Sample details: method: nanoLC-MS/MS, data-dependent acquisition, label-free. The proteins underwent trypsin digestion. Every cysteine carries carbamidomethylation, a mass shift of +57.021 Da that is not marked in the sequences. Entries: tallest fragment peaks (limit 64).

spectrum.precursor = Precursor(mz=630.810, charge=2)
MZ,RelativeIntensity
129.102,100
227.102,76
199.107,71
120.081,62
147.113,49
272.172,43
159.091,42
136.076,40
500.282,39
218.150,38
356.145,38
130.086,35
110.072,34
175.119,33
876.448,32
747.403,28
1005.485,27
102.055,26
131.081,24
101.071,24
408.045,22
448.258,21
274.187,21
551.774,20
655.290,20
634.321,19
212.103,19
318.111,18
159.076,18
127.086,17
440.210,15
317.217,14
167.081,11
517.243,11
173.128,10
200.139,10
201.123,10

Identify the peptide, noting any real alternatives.
ASPEELADMVAK
Match confidence: 99%

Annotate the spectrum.
- 129.102: y1-18
- 147.113: y1
- 218.150: y2
- 356.145: int(PEE)
- 130.086: y1-17
- 876.448: y8
- 747.403: y7
- 1005.485: y9
- 102.055: E immonium
- 131.081: a2
- 448.258: y4
- 551.774: y10^2
- 655.290: int(PEELAD)
- 634.321: y6
- 318.111: int(ADM)
- 159.076: b2
- 317.217: y3
- 200.139: y2-18
- 201.123: y2-17

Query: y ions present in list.
y1, y2, y3, y4, y6, y7, y8, y9 and y10.